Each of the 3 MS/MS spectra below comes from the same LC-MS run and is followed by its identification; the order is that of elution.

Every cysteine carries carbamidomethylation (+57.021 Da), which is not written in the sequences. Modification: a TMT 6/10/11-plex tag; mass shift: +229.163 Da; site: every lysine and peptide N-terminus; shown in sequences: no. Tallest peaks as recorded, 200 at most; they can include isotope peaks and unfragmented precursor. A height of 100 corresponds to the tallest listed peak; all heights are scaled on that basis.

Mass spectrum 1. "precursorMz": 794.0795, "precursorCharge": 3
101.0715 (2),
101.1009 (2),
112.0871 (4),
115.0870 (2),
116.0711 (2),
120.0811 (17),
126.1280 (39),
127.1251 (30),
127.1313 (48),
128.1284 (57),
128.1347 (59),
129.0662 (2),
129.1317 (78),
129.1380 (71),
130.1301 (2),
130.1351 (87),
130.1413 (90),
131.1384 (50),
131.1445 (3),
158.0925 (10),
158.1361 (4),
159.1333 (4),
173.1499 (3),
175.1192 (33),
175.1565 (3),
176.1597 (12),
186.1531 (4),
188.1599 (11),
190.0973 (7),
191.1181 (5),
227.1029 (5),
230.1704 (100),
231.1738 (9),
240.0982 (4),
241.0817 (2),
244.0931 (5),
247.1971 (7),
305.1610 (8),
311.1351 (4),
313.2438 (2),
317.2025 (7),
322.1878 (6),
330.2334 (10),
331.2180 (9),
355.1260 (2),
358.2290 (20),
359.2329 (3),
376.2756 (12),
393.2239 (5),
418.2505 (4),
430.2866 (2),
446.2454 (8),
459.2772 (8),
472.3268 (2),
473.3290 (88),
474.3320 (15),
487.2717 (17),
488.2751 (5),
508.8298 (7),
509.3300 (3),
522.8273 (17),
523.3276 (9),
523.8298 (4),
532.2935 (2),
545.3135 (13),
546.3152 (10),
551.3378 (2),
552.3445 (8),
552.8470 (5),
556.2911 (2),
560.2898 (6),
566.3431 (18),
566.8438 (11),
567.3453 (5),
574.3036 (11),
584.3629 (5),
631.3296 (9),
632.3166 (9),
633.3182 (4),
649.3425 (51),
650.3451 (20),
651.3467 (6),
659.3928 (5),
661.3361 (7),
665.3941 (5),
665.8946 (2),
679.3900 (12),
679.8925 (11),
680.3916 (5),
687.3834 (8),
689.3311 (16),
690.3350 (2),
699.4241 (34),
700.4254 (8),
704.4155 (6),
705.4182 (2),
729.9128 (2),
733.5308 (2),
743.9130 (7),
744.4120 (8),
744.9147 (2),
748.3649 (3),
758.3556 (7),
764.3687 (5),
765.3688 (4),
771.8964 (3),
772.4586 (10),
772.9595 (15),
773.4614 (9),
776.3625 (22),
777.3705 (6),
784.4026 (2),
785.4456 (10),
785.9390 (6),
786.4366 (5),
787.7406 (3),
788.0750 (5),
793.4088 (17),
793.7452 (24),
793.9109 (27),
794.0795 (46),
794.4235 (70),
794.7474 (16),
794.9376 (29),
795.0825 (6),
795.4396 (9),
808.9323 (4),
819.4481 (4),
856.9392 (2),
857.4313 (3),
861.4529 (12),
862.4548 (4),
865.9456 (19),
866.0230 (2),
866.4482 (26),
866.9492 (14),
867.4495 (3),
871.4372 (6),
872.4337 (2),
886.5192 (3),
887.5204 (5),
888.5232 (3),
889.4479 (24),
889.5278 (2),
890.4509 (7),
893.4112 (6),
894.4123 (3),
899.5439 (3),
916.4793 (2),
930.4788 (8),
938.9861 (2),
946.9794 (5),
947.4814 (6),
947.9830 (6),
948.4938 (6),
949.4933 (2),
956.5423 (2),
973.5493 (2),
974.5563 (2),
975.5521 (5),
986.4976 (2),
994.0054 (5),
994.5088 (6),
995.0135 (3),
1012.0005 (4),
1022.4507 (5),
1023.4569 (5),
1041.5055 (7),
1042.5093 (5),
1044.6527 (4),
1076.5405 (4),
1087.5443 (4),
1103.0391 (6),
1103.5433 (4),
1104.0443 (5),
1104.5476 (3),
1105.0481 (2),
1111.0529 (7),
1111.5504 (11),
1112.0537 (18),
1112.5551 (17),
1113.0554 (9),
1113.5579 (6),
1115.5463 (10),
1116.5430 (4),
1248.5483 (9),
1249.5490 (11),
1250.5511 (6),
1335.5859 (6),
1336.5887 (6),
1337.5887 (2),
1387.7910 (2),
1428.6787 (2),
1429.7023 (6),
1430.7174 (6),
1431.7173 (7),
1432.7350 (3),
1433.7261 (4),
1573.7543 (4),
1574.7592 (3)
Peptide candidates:
1. QESLKSPEEEDQQAFR isolated at M+1, 0.99
Molecular formula: C96[13C]8H165N25[15N]2O36 | Monoisotopic mass: 2378.2120 Da | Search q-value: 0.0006 | Precursor neutral mass: 2379.217 Da (M+1 peak)
Fragment matches:
175.12	y1
322.19	y2
393.22	y3
649.34	y5
764.37	y6
893.41	y7
1022.45	y8
1248.55	y10
1335.59	y11
946.98	y14++
358.23	b1
487.27	b2
574.30	b3
687.38	b4
1044.65	b5
522.83	b5++
566.34	b6++
679.39	b8++
743.91	b9++
865.95	b11++
994.01	b13++
158.09	y1-NH3
305.16	y2-NH3
632.32	y5-NH3
556.29	b3-H2O
856.94	b11-H2O++
857.43	b11-NH3++
330.23	a1
459.28	a2
659.39	a4
787.74	parent-H2O+++
793.75	parent+++
101.07	imm(Q)
112.09	imm(R-NH3)
120.08	imm(F)
230.17	whole tag
126.13	reporter ion
127.13	reporter ion
127.13	reporter ion
128.13	reporter ion
128.13	reporter ion
129.13	reporter ion
129.14	reporter ion
130.13	reporter ion
130.14	reporter ion
130.14	reporter ion
131.14	reporter ion
131.14	reporter ion
231.17	whole tag 13C
359.23	b1 13C
488.28	b2 13C
523.33	b5++ 13C
523.83	b5++ 13C2
566.84	b6++ 13C
567.35	b6++ 13C2
633.32	y5-NH3 13C
650.35	y5 13C
651.35	y5 13C2
679.89	b8++ 13C
680.39	b8++ 13C2
744.41	b9++ 13C
744.91	b9++ 13C2
765.37	y6 13C
788.08	parent-H2O+++ 13C
794.08	parent+++ 13C
866.45	b11++ 13C
866.95	b11++ 13C2
867.45	b11++ 13C3
894.41	y7 13C
947.48	y14++ 13C
947.98	y14++ 13C2
994.51	b13++ 13C
995.01	b13++ 13C2
1023.46	y8 13C
1249.55	y10 13C
1250.55	y10 13C2
1336.59	y11 13C
1337.59	y11 13C2

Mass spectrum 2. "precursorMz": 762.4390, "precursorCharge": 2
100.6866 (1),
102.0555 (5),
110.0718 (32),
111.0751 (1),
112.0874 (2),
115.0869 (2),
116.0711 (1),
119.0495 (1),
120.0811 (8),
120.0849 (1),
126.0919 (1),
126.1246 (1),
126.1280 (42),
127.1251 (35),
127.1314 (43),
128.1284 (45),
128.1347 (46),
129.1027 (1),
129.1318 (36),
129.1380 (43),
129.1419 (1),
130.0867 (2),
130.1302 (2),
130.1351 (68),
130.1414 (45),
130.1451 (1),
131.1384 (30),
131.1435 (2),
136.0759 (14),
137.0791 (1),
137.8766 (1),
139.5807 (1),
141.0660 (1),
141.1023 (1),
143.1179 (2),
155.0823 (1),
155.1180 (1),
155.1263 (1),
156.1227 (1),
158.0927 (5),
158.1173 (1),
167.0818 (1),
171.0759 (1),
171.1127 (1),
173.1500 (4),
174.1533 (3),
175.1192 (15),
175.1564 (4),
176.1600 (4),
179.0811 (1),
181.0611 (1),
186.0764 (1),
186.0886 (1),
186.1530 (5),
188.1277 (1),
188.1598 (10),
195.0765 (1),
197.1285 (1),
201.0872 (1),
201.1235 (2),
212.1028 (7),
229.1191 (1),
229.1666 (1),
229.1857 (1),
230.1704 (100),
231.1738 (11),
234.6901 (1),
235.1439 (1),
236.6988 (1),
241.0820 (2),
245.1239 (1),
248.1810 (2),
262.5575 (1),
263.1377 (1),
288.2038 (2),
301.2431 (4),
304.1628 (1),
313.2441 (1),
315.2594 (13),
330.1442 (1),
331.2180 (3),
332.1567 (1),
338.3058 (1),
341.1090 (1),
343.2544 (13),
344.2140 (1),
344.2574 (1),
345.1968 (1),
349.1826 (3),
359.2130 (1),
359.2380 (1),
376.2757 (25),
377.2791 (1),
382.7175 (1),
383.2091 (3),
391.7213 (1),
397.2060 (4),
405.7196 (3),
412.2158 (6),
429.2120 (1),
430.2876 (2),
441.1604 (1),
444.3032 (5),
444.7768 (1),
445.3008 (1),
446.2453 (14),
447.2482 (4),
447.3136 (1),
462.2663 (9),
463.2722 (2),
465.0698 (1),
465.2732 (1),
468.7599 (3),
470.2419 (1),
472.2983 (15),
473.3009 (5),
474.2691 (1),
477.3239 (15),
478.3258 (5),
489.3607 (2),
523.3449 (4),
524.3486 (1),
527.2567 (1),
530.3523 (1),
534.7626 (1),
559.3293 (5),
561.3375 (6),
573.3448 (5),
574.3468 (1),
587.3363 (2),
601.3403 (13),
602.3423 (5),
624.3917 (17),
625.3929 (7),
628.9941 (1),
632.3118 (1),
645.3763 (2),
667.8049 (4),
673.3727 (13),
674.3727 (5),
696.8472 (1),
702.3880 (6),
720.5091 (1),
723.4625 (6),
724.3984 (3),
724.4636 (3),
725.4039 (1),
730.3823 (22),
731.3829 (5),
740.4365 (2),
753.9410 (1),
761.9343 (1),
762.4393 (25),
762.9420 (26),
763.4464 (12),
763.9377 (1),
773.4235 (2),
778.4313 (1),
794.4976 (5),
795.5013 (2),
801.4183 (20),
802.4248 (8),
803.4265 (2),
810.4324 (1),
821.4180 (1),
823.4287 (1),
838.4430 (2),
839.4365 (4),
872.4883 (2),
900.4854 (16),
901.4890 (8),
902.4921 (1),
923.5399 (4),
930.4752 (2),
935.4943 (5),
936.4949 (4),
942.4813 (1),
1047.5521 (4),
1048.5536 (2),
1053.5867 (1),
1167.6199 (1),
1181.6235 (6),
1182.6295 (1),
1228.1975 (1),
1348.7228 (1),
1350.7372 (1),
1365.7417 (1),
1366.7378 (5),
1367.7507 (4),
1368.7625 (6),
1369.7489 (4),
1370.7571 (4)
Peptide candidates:
1. LEEEAVFTK, 0.99
Molecular formula: C64[13C]8H116N12[15N]2O21 | Monoisotopic mass: 1522.8649 Da | Precursor error: -0.9 ppm | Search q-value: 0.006 | Precursor neutral mass: 1522.863 Da
Fragment matches:
376.28	y1
477.32	y2
624.39	y3
723.46	y4
794.50	y5
923.54	y6
1181.62	y8
343.25	b1
472.30	b2
601.34	b3
730.38	b4
801.42	b5
900.49	b6
1047.55	b7
315.26	a1
444.30	a2
573.34	a3
702.39	a4
773.42	a5
872.49	a6
762.44	parent++
102.06	imm(E)
120.08	imm(F)
230.17	whole tag
126.12	reporter ion
126.13	reporter ion
127.13	reporter ion
127.13	reporter ion
128.13	reporter ion
128.13	reporter ion
129.13	reporter ion
129.14	reporter ion
129.14	reporter ion
130.13	reporter ion
130.14	reporter ion
130.14	reporter ion
130.15	reporter ion
131.14	reporter ion
131.14	reporter ion
231.17	whole tag 13C
344.26	b1 13C
377.28	y1 13C
473.30	b2 13C
478.33	y2 13C
574.35	a3 13C
602.34	b3 13C
625.39	y3 13C
724.46	y4 13C
731.38	b4 13C
762.94	parent++ 13C
763.45	parent++ 13C2
795.50	y5 13C
802.42	b5 13C
803.43	b5 13C2
901.49	b6 13C
902.49	b6 13C2
1048.55	b7 13C
1182.63	y8 13C

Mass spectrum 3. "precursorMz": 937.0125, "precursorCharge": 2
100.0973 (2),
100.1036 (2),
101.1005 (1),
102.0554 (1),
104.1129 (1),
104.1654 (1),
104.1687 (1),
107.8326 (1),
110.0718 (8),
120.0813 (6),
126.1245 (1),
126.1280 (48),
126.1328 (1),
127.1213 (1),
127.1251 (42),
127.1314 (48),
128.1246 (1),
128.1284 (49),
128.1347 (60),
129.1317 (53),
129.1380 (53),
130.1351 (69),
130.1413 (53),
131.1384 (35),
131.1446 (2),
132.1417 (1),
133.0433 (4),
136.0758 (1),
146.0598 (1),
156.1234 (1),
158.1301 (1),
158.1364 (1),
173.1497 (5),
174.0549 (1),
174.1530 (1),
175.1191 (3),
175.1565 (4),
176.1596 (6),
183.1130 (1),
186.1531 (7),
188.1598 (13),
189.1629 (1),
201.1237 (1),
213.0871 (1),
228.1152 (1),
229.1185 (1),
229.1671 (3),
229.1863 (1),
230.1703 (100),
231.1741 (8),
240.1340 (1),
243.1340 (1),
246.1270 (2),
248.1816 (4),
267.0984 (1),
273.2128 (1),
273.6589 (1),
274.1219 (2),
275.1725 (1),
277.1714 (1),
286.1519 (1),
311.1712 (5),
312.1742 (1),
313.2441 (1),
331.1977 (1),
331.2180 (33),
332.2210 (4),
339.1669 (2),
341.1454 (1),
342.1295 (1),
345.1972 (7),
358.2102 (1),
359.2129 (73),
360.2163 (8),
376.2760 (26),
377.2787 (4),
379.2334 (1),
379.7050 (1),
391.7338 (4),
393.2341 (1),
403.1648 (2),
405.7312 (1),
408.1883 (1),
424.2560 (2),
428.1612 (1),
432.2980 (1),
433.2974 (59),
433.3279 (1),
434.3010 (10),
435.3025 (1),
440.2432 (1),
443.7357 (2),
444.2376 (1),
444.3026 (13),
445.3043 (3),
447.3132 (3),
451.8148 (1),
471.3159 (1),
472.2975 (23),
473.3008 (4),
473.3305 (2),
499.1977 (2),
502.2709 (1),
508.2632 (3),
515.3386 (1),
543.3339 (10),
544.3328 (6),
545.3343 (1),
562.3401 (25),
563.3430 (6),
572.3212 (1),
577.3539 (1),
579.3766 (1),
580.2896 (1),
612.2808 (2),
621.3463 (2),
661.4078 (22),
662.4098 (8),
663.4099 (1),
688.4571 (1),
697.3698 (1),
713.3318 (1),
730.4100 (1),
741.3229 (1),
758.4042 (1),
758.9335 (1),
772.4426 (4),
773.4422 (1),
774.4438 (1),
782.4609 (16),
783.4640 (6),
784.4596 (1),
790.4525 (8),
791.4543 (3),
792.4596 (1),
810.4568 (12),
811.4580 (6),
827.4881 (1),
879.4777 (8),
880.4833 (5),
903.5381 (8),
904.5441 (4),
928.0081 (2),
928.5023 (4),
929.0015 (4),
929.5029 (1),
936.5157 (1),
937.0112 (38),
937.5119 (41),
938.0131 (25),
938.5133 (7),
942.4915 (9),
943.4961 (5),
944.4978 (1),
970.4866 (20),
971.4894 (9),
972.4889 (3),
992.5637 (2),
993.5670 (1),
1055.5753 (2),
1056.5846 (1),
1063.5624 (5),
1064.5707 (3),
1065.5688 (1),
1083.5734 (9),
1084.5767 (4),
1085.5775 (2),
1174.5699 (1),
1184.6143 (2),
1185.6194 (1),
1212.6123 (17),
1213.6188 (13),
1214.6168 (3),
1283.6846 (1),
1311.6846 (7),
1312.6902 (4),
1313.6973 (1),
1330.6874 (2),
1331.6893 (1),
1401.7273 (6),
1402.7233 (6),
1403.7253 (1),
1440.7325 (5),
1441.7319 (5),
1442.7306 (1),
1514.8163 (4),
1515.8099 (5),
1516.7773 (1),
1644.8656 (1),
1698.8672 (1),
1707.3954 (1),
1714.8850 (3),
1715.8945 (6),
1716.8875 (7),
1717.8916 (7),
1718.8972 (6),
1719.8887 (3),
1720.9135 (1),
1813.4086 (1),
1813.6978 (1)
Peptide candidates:
1. EIAD(-18.01)GLCLEVEGK, 0.85
2. none of these, 0.15
Molecular formula: C76[13C]8H139N17[15N]2O26S | Monoisotopic mass: 1872.0068 Da | Precursor error: +1.9 ppm | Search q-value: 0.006 | Precursor neutral mass: 1872.010 Da
Fragment matches:
376.28	y1
433.30	y2
562.34	y3
661.41	y4
790.45	y5
903.54	y6
1063.56	y7
1330.69	y10
1401.73	y11
1514.82	y12
359.21	b1
472.30	b2
543.33	b3
697.37	b5
810.46	b6
970.49	b7
1083.57	b8
1212.61	b9
1311.68	b10
1440.73	b11
544.33	y3-H2O
772.44	y5-H2O
331.22	a1
444.30	a2
515.34	a3
782.46	a6
942.49	a7
1055.58	a8
1184.61	a9
1283.68	a10
928.01	parent-H2O++
928.50	parent-NH3++
937.01	parent++
201.12	EV-CO internal
229.12	EV internal
243.13	LE internal
246.13	LC-CO internal
274.12	LC internal
339.17	IAD(-18.01)G internal
403.16	CLE internal
428.16	D(-18.01)GLC internal
102.06	imm(E)
133.04	imm(C(cam))
230.17	whole tag
126.12	reporter ion
126.13	reporter ion
126.13	reporter ion
127.12	reporter ion
127.13	reporter ion
127.13	reporter ion
128.12	reporter ion
128.13	reporter ion
128.13	reporter ion
129.13	reporter ion
129.14	reporter ion
130.14	reporter ion
130.14	reporter ion
131.14	reporter ion
131.14	reporter ion
132.14	reporter ion 13C
231.17	whole tag 13C
332.22	a1 13C
360.22	b1 13C
377.28	y1 13C
434.30	y2 13C
435.30	y2 13C2
445.30	a2 13C
473.30	b2 13C
545.33	y3-H2O 13C
563.34	y3 13C
662.41	y4 13C
663.41	y4 13C2
773.44	y5-H2O 13C
774.44	y5-H2O 13C2
783.46	a6 13C
791.45	y5 13C
792.46	y5 13C2
811.46	b6 13C
904.54	y6 13C
929.00	parent-NH3++ 13C
929.50	parent-NH3++ 13C2
937.51	parent++ 13C
938.01	parent++ 13C2
938.51	parent++ 13C3
943.50	a7 13C
944.50	a7 13C2
971.49	b7 13C
972.49	b7 13C2
1056.58	a8 13C
1064.57	y7 13C
1065.57	y7 13C2
1084.58	b8 13C
1085.58	b8 13C2
1185.62	a9 13C
1213.62	b9 13C
1214.62	b9 13C2
1312.69	b10 13C
1313.70	b10 13C2
1331.69	y10 13C
1402.72	y11 13C
1403.73	y11 13C2
1441.73	b11 13C
1442.73	b11 13C2
1515.81	y12 13C

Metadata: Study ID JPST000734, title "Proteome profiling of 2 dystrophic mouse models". The sample was sourced from Mus musculus. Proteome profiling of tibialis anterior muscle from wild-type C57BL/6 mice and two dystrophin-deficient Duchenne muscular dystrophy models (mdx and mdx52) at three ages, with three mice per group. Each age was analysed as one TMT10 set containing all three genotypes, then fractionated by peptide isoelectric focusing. Conditions of this sample: strain: C57BL/6 background; material: tibialis anterior muscle; health: mixed: healthy and Duchenne muscular dystrophy models; time: 80 weeks of age; multiplexed genotypes: wild type, mdx, mdx52 (3 mice each); fraction: IEF fraction 33. Proteins were subjected to digestion with trypsin. Recorded with HCD fragmentation (instrument: Q Exactive).